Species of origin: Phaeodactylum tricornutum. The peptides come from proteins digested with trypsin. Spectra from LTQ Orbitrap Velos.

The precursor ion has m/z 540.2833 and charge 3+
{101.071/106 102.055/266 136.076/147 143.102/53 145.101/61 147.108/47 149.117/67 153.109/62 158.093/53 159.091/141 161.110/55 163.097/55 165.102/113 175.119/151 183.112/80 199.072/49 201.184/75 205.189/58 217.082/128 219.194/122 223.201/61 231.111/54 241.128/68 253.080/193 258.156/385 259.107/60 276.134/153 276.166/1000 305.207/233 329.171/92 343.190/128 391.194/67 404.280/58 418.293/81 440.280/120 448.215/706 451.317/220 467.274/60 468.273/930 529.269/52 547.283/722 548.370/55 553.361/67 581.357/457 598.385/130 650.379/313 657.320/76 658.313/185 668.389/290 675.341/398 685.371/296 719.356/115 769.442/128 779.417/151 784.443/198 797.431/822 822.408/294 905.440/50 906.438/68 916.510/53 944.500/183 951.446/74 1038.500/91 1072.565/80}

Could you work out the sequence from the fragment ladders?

At charge 3+, a precursor m/z of 540.2833 gives a neutral mass of 1617.828 Da.

Beginning at water plus a proton (19.018), read the y ions from the C-terminus:
y1 175.119: +156.101 = R
y2 276.166: +101.047 = T
y3 391.194: +115.028 = D
y4 448.215: +57.021 = G
y5 547.283: +99.068 = V
y6 675.341: +128.058 = Q
y7 822.408: +147.067 = F
y8 951.446: +129.038 = E
Difference between MH+ and the last y ion: 667.39 = an unread stretch

b ladder from the N-terminus, baseline proton = 1.007:
b1 468.273: +467.266 = Y with the terminal +304.21
b2 581.357: +113.084 = L/I
b3 668.389: +87.032 = S
b4 797.431: +129.042 = E
b5 944.500: +147.069 = F
b6 1072.565: +128.065 = Q

The matched peptide reads [+304.2054]-YLSEFQVGDTR and has a calculated mass of 1617.831 Da. The masses do not tell L from I, so that choice is not read from the ladders.

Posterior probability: 99%
Ion assignments:
Imm-Q 101.071
Imm-E 102.055
Imm-Y 136.076
y1-17 158.093
y1 175.119
int(SE-18) 199.072
int(SE) 217.082
y2-18 258.156
int(FQ) 276.134
y2 276.166
y6-18^2 329.171
y3 391.194
a1 440.280
y4 448.215
b1 468.273
y5-18 529.269
y5 547.283
a2 553.361
b2 581.357
b3-18 650.379
y6-18 657.320
y6-17 658.313
b3 668.389
y6 675.341
a4 769.442
b4-18 779.417
b4 797.431
y7 822.408
a5 916.510
b5 944.500
y8 951.446
b6 1072.565